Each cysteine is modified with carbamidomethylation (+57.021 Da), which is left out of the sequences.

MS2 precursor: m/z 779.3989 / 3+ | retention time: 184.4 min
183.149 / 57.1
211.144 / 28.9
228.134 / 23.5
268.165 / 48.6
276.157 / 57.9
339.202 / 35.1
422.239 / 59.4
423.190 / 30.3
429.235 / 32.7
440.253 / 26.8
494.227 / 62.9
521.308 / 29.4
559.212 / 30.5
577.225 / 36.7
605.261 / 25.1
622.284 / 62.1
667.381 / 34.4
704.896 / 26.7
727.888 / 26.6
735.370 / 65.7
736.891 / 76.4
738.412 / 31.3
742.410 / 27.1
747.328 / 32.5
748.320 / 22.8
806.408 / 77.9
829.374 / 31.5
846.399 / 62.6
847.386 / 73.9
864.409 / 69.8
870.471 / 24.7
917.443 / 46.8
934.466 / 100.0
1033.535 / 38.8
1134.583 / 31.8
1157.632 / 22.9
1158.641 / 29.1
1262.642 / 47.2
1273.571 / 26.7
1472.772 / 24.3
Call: ETYNSLGVPIGATVQAIQAM[Oxidation]KE
Probability: 0.99
Other candidates: none in contention
Explained intensity: 81% | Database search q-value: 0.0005 | Measured neutral mass: 2335.175 Da | Peptide ends: one end was not made by the enzyme
Peaks accounted for: 276.157 is y2, 423.190 is y3, 494.227 is y4, 622.284 is y5, 735.370 is y6, 806.408 is y7, 934.466 is y8, 1033.535 is y9, 1134.583 is y10, 1262.642 is y12, 1472.772 is y14, 736.891 is y14(2+), 864.409 is b8, 605.261 is y5-17, 742.410 is y7-64, 870.471 is y8-64, 917.443 is y8-17, 704.896 is y14-64(2+), 727.888 is y14-18(2+), 577.225 is b5-18, 747.328 is b7-18, 748.320 is b7-17, 846.399 is b8-18, 847.386 is b8-17, 183.149 is int. PI-28, 211.144 is int. PI, 228.134 is int. VQ, 268.165 is int. PIG, 339.202 is int. PIGA, 440.253 is int. PIGAT

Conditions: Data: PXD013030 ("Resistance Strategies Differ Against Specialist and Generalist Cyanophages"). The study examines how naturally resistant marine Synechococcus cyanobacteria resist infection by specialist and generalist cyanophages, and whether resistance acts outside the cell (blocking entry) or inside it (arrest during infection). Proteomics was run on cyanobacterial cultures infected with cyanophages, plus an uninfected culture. Conditions of this sample: organism: Synechococcus; treatment: cyanophage infection. Proteins were digested with trypsin. The mass spectrometer used was Q Exactive, with HCD as the fragmentation method.